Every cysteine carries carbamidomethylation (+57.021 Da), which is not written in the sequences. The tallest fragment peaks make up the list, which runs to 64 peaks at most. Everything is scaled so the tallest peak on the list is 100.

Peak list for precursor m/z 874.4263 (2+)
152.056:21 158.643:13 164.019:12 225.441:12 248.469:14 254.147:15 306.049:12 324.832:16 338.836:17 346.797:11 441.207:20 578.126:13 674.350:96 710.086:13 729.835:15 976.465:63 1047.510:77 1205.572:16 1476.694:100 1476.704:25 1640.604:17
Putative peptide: GTLPSSSAASSGAPQGASSK
Confidence in the match: 90%
Modified residues: none; Precursor mass error: -0.2 ppm; Share of listed intensity explained: 67%; Backbone bonds with an ion: 5 of 19; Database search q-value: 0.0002; From protein: Splicing factor Cactin (cacn-1, G5EG14); Protein positions: 486-505; Organism: Caenorhabditis elegans; Observed mass: 1746.838 Da; Stretches of unproven order: G1-L3, P4-S6, S7-A8, S10-A13, P14-K20
Ions assigned: [(254.147, "b3-H2O"), (441.207, "PQGAS internal"), (674.350, "y7"), (729.835, "y17-H2O^2"), (976.465, "y11"), (1047.510, "y12"), (1205.572, "y14"), (1476.694, "y17")]

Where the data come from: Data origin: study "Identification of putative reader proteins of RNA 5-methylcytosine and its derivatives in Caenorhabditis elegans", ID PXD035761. Material from Caenorhabditis elegans was analysed. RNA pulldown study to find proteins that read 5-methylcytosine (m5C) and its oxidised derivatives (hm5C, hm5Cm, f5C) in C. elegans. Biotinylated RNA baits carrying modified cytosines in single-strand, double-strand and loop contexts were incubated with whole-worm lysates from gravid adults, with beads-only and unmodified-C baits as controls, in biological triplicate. The sample: material: whole worm lysate, RNA bait pulldown; time: gravid adult; medium: NGM plates with E. coli HB101. Digest: trypsin. Instrument for these spectra: Q Exactive. These are deconvoluted peaks, so an ion of higher charge, the precursor included, can appear at its 1+ m/z.